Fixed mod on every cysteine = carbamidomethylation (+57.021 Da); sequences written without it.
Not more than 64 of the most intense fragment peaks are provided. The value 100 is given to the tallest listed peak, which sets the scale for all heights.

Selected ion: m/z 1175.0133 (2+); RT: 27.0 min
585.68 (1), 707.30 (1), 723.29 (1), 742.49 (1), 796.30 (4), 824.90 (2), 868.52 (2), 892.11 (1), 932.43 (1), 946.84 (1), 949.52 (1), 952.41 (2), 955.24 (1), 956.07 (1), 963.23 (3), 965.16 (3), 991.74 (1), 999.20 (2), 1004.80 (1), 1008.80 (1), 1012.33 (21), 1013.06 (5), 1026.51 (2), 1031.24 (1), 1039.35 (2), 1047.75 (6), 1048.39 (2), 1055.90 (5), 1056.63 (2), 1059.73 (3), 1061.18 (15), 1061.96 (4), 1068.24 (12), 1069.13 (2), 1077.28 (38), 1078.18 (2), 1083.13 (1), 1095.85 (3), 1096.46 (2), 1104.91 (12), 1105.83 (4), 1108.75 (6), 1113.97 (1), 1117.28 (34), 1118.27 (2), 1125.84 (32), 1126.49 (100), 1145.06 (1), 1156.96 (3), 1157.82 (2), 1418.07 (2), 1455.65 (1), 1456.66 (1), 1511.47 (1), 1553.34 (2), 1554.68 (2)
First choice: [Acetyl]-ADRGGPAEAPS[Phospho]PRGS[Phospho]PRPESR, low, 40%; or [Acetyl]-ADRGGPAEAPS[Phospho]PRGSPRPES[Phospho]R, very low, 30%; or [Acetyl]-ADRGGPAEAPSPRGS[Phospho]PRPES[Phospho]R, very low, 15%
The peaks do not settle the modification site.
Neutral mass: 2348.012 Da
Peak annotations under the best match:
585.68 1 unknown
707.30 1 unknown
723.29 1 unknown
742.49 1 unknown
796.30 4 b8
824.90 2 unknown
868.52 2 y15-H2O++
892.11 1 unknown
932.43 1 unknown
946.84 1 unknown
949.52 1 unknown
952.41 2 unknown
955.24 1 unknown
956.07 1 unknown
963.23 3 unknown
965.16 3 unknown
991.74 1 unknown
999.20 2 unknown
1004.80 1 unknown
1008.80 1 unknown
1012.33 21 y19-H3PO4++
1013.06 5 unknown
1026.51 2 unknown
1031.24 1 unknown
1039.35 2 unknown
1047.75 6 unknown
1048.39 2 unknown
1055.90 5 unknown
1056.63 2 unknown
1059.73 3 unknown
1061.18 15 y19++
1061.96 4 unknown
1068.24 12 unknown
1069.13 2 unknown
1077.28 38 unknown
1078.18 2 unknown
1083.13 1 unknown
1095.85 3 unknown
1096.46 2 unknown
1104.91 12 unknown
1105.83 4 unknown
1108.75 6 unknown
1113.97 1 unknown
1117.28 34 unknown
1118.27 2 unknown
1125.84 32 unknown
1126.49 100 parent-H3PO4++
1145.06 1 unknown
1156.96 3 unknown
1157.82 2 unknown
1418.07 2 unknown
1455.65 1 y13-H3PO4
1456.66 1 unknown
1511.47 1 unknown
1553.34 2 unknown
1554.68 2 unknown

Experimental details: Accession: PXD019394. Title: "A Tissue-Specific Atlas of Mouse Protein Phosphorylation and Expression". Taxonomy: Mus musculus. Recorded for this sample: run type: fraction series; material: testis; extract: phosphopeptides, SCX-IMAC enrichment; fraction: 9. Enzyme: trypsin. Mass spectrometer: LTQ Orbitrap. Fragmentation method: CID. MS2 resolution: low (0.5 m/z tolerance).